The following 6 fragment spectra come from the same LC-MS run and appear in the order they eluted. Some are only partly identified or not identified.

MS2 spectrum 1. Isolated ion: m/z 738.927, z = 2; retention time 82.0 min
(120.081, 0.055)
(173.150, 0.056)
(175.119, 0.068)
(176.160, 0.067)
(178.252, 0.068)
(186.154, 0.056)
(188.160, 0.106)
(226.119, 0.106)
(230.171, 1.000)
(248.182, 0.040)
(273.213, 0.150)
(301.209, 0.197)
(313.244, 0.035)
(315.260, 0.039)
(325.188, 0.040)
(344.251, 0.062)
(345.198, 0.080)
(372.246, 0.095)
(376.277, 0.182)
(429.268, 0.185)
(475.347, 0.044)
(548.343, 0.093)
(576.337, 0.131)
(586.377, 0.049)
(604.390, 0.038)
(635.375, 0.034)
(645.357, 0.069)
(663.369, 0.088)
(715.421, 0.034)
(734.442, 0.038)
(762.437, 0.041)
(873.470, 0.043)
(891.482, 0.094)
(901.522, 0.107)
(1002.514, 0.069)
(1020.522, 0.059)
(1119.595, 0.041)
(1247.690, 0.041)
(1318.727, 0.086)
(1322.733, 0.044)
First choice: [+229.1629]-AAGFSVE[-18.0106]EVK[+229.1629] - toss-up, 60%; else [+229.1629]-AAGFSVEE[-18.0106]VK[+229.1629] - long shot, 30%
Assigned peaks, taking the likeliest candidate: 120.081: immonium F; 230.171: whole tag; 273.213: a1; 301.209: b1; 344.251: a2; 372.246: b2; 376.277: y1; 429.268: b3; 475.347: y2; 548.343: a4; 576.337: b4; 586.377: y3-H2O; 604.390: y3; 635.375: a5; 645.357: b5-H2O; 663.369: b5; 715.421: y4; 734.442: a6; 762.437: b6; 873.470: b7; 901.522: y6; 1002.514: b8

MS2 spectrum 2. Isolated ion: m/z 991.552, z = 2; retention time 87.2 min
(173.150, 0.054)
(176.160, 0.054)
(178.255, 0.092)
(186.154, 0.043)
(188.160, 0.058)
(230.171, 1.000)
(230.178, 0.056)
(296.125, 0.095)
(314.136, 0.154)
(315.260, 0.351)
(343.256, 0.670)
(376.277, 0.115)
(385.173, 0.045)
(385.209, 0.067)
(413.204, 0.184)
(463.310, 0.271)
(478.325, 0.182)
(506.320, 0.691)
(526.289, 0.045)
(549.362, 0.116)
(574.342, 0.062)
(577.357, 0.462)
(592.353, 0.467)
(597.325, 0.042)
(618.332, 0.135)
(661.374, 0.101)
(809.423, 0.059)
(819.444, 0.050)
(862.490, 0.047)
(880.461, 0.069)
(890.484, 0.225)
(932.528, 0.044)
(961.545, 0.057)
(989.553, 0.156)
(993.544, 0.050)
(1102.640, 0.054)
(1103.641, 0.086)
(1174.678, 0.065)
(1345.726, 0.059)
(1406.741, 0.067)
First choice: none found

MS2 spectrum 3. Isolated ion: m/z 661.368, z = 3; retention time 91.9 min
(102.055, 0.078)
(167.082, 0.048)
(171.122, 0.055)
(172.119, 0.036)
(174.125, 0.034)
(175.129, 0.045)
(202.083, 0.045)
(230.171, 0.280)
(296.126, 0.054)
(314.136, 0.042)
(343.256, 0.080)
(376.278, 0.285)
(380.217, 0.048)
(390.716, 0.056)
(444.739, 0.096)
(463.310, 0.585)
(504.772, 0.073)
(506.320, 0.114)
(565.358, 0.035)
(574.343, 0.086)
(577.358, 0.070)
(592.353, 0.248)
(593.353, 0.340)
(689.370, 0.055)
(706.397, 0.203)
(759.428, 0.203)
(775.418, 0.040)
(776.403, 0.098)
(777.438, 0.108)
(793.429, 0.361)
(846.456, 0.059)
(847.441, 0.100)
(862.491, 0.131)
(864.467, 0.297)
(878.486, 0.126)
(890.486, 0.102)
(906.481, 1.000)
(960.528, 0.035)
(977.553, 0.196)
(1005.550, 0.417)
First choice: [+229.1629]-LYAP[+15.9949]SEVIASNESK[+229.1629] - likely, 70%; else anything else - long shot, 30%
Assigned peaks: 102.055: immonium E; 202.083: internal-SN; 230.171: whole tag; 343.256: b1; 376.278: y1; 463.310: y2; 506.320: b2; 574.343: y3-H2O; 577.358: b3; 592.353: y3; 689.370: y4-NH3; 706.397: y4; 759.428: b5-H2O; 775.418: y5-H2O; 776.403: y5-NH3; 777.438: b5; 793.429: y5; 846.456: y6-H2O; 847.441: y6-NH3; 864.467: y6; 878.486: a6; 906.481: b6; 960.528: y7-NH3; 977.553: y7; 1005.550: b7

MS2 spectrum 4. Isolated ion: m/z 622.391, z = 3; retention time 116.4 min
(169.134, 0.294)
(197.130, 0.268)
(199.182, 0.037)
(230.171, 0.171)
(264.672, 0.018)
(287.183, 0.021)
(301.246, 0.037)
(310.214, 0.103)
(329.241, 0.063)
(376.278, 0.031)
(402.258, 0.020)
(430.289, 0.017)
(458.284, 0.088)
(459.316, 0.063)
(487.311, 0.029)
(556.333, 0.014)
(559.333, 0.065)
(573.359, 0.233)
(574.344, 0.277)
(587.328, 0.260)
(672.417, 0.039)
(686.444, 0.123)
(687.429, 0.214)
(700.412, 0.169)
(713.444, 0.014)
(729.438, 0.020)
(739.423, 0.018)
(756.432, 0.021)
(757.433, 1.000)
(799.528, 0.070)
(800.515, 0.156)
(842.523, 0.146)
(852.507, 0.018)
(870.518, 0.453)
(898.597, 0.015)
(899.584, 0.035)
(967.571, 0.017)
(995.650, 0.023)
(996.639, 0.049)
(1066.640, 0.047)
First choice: [+229.1629]-VEELGIPVLLNT[-18.0106]K[+229.1629] - very likely, 90%
Assigned peaks: 169.134: internal-PV-CO; 197.130: internal-PV; 230.171: whole tag; 287.183: y3++; 301.246: a1; 310.214: internal-IPV; 329.241: b1; 376.278: y1; 430.289: a2; 458.284: b2; 459.316: y2; 556.333: y3-NH3; 559.333: a3; 573.359: y3; 587.328: b3; 672.417: a4; 686.444: y4; 700.412: b4; 729.438: a5; 739.423: b5-H2O; 757.433: b5; 799.528: y5; 842.523: a6; 852.507: b6-H2O; 870.518: b6; 898.597: y6; 967.571: b7; 995.650: y7; 1066.640: b8

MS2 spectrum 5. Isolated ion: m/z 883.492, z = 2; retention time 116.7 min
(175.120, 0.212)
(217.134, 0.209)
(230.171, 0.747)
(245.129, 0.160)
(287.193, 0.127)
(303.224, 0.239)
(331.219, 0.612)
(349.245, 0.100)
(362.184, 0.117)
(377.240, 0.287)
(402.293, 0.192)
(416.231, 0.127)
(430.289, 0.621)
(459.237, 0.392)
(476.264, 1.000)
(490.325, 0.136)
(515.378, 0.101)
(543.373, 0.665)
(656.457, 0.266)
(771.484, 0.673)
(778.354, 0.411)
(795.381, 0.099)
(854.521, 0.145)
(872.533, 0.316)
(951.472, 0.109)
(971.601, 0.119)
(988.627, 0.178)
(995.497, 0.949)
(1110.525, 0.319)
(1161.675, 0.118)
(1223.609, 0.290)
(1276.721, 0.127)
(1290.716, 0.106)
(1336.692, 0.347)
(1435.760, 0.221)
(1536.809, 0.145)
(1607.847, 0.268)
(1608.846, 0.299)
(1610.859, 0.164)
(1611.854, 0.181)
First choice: [+229.1629]-TVLIDTVW[+3.9949]EPFGR - very likely, 90%
Assigned peaks: 175.120: y1; 217.134: internal-PF-CO; 230.171: whole tag; 245.129: internal-PF; 303.224: a1; 331.219: b1; 362.184: y3-NH3; 402.293: a2; 430.289: b2; 459.237: y4-NH3; 476.264: y4; 515.378: a3; 543.373: b3; 656.457: b4; 771.484: b5; 778.354: y6-NH3; 795.381: y6; 854.521: b6-H2O; 872.533: b6; 971.601: b7; 995.497: y8; 1110.525: y9; 1161.675: b8; 1223.609: y10; 1290.716: b9; 1336.692: y11; 1435.760: y12

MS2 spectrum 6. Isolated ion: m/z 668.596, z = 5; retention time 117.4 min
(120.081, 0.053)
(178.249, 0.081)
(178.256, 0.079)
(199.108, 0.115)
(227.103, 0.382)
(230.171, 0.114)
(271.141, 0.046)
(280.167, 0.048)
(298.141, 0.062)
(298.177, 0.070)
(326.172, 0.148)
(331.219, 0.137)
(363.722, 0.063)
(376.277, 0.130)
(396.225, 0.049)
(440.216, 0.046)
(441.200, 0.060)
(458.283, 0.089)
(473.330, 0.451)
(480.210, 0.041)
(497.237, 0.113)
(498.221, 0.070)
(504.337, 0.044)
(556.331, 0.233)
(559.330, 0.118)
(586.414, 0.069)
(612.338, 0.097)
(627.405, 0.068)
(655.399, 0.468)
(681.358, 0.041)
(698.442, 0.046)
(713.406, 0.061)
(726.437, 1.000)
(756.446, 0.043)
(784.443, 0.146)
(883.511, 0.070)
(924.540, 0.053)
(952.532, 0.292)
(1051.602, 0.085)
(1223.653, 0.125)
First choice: [+229.1629]-K[+100.0160]TPGAVAPEVNGLPPASITNPSLVIIPK[+229.1629] - toss-up, 40%; else anything else - toss-up, 60%
Assigned peaks: 230.171: whole tag; 271.141: internal-VNG; 280.167: b2++; 298.141: internal-APE; 298.177: internal-PSL; 326.172: internal-PEV; 376.277: y1; 396.225: internal-PGAVA; 440.216: internal-PEVN; 458.283: b1; 473.330: y2; 497.237: internal-PEVNG; 559.330: b2; 586.414: y3; 713.406: b4; 756.446: a5; 784.443: b5; 883.511: b6; 1051.602: b8

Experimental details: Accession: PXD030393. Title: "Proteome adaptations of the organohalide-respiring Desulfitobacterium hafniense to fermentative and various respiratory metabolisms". Sample species: Desulfitobacterium hafniense DCB-2. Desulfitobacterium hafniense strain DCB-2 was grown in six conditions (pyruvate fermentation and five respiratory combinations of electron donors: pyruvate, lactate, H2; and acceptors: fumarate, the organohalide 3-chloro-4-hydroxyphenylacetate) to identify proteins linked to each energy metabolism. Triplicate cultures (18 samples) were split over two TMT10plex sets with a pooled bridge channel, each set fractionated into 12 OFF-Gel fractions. Experimental condition: strain: DCB-2; material: cells; extract: OFF-Gel peptide fraction; fraction: 02. Enzyme: trypsin. Precursors were fragmented using HCD; instrument: Orbitrap Fusion Lumos.